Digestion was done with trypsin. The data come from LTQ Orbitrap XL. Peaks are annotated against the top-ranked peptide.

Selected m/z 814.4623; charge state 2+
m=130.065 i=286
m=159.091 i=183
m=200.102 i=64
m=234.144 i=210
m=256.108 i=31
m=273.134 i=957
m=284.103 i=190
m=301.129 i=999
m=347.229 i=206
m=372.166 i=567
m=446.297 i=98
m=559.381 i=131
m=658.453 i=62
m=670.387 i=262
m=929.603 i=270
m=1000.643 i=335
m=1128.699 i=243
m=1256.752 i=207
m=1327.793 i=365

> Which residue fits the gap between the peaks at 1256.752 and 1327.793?
The difference is 71.041, which corresponds to alanine (A), residue mass 71.037.

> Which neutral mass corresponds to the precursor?
1626.910 Da, i.e. (m/z − 1.00728) × 2.

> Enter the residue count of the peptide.
15 residues long.

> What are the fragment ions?
159.091 = immonium W, 200.102 = internal AQ, 234.144 = y2, 273.134 = a2, 284.103 = b2-NH3, 301.129 = b2, 347.229 = y3, 372.166 = b3, 446.297 = y4, 559.381 = y5, 658.453 = y6, 929.603 = y9, 1000.643 = y10, 1128.699 = y11, 1256.752 = y12, 1327.793 = y13

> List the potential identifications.
  NWAQQASALVLVISK, very high

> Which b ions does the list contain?
b2 and b3.

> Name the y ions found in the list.
y2, y3, y4, y5, y6, y9, y10, y11, y12 and y13.